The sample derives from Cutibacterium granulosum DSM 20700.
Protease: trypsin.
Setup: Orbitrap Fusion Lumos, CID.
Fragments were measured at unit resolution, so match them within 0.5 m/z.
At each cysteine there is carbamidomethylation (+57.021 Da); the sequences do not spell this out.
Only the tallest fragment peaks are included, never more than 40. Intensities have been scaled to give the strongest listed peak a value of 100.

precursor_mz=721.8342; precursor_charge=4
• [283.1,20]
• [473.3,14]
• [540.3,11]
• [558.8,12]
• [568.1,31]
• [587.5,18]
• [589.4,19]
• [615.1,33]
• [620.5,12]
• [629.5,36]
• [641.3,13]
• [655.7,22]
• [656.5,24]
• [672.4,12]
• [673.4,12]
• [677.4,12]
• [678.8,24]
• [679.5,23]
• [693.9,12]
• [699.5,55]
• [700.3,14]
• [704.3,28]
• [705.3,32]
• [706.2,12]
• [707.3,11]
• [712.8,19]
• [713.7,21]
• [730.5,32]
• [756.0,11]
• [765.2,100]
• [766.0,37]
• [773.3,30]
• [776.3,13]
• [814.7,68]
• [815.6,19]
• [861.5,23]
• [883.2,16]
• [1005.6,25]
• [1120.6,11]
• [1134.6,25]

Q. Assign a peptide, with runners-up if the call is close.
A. DDAEHHAGTWHVMSHTTGQNPFRPR - very high

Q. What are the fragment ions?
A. 540.3 a5, 568.1 b5, 587.5 y10 2+, 629.5 b11 2+, 672.4 y5, 678.8 b12 2+, 699.5 y12 2+, 705.3 b6, 706.2 b6 iso1, 756.0 y13-H2O 2+, 765.2 y13 2+, 773.3 y20 3+, 776.3 b7, 814.7 y14 2+, 883.2 y15 2+, 1120.6 b10